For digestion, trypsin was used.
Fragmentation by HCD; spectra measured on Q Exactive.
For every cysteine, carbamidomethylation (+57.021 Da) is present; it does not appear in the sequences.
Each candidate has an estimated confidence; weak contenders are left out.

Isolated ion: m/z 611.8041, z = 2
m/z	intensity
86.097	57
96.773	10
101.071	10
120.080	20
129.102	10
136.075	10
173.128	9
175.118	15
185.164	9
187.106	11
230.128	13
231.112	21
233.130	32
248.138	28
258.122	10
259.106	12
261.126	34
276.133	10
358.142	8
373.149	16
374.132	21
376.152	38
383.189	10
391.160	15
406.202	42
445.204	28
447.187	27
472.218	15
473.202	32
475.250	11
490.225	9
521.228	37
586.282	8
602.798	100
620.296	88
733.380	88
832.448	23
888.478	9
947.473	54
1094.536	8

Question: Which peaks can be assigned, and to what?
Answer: y_1 at 175.118, y_4 at 406.202, y_5 at 521.228, y_6 at 620.296, y_7 at 733.380, y_8 at 832.448, y_9 at 947.473, y_10 at 1094.536, b_2 at 276.133, b_3 at 391.160, b_4 at 490.225, b_2-H2O at 258.122, b_2-NH3 at 259.106, b_3-H2O at 373.149, b_3-NH3 at 374.132, b_4-H2O at 472.218, b_4-NH3 at 473.202, b_5-NH3 at 586.282, a_1 at 101.071, a_2 at 248.138, p-H2O++ at 602.798, int. FDVI at 475.250, immonium L/I at 86.097, immonium F at 120.080

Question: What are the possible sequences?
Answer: QFDVIVDSSGR (0.99)

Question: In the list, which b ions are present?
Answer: b2, b3 and b4.

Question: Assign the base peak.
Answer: The signal at m/z 602.798 corresponds to p-H2O++, namely the whole peptide after loss of water.